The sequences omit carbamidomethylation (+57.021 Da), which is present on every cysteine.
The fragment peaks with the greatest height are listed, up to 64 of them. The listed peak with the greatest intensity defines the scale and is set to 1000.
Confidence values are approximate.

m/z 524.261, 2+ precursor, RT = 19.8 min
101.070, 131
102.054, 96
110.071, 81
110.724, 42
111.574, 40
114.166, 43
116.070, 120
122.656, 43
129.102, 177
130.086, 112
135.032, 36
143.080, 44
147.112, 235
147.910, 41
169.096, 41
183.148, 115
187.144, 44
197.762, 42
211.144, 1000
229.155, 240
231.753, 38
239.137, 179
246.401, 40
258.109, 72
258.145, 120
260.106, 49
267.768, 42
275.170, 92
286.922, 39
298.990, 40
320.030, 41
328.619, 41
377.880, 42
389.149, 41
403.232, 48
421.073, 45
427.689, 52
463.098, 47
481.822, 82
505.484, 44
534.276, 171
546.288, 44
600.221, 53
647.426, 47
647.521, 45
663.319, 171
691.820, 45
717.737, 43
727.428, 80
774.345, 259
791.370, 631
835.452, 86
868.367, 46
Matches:
#1 [+42.0106]-TIQEMQQK, probability 0.99
Mods: acetylation on the N-terminus | Elemental formula: C43H74N12O16S | Monoisotopic mass: 1046.5066 Da | Explained intensity: 52% | Cleavages seen: 6 of 7 | From protein: Alpha-actinin-4 (ACTN4, O43707) | Location: 324-331 | Species: Homo sapiens | Measured neutral mass: 1046.507 Da | Stretches of unproven order: T1-I2
Marked peaks:
| m/z | ion |
|---|---|
| 101.07 | imm. Q |
| 102.05 | imm. E |
| 116.07 | a1 |
| 129.10 | y1-18 |
| 130.09 | y1-17 |
| 147.11 | y1 |
| 229.16 | a2 |
| 239.14 | b2-18 |
| 258.11 | internal QE |
| 258.15 | y2-17 |
| 260.11 | internal MQ |
| 275.17 | y2 |
| 389.15 | internal QEM |
| 403.23 | y3 |
| 534.28 | y4 |
| 663.32 | y5 |
| 774.35 | y6-17 |
| 791.37 | y6 |

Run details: The sample under study is from Homo sapiens. Digestion of the proteins employed trypsin. Fragmentation method: HCD.